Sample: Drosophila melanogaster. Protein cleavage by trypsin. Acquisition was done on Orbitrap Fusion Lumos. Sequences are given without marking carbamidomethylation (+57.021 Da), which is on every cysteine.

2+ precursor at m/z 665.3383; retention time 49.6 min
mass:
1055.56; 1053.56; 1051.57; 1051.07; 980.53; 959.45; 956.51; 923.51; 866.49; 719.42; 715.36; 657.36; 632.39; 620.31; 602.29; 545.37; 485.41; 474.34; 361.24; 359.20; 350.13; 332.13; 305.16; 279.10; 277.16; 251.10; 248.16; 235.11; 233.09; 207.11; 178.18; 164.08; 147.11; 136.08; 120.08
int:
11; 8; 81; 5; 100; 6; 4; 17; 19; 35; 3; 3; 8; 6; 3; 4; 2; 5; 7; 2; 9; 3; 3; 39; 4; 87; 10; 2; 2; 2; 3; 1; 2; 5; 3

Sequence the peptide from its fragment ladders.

Charge 2+ and m/z 665.3383 put the neutral mass of the precursor at 1328.662 Da.

y ladder as read from the C-terminus, with water plus a proton (19.018) as the base:
y1 147.11: +128.09 = K
y2 248.16: +101.05 = T
y3 361.24: +113.08 = L/I
y4 474.34: +113.10 = L/I
y5 545.37: +71.03 = A
y6 632.39: +87.02 = S
y7 719.42: +87.03 = S
y8 866.49: +147.07 = F
y9 923.51: +57.02 = G
y10 980.53: +57.02 = G
y11 1051.57: +71.04 = A
Last y -> MH+ (whole peptide): 278.10 = a gap that could be D + Y, or F + M

b ions, from the N-terminus, starting at a proton (1.007):
b2 279.10: +278.09 = a gap that could be D + Y, or F + M, or M + M(+15.99)
b3 350.13: +71.03 = A

That gives [278.09]AGGFSSALLTK; these steps do not settle the rest. L is written for L/I.

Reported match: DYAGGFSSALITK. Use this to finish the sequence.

DY weighs 278.090, for the gap of 278.09.
Total: 1328.661 Da calculated, 1328.662 Da from the precursor.

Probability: 99%
Peak annotations:
- imm(F), 120.08
- imm(Y), 136.08
- y1, 147.11
- y2, 248.16
- a2, 251.10
- b2, 279.10
- b3-H2O, 332.13
- b3, 350.13
- y3, 361.24
- y4, 474.34
- y5, 545.37
- y6, 632.39
- y7, 719.42
- y8, 866.49
- y9, 923.51
- y10, 980.53
- y11, 1051.57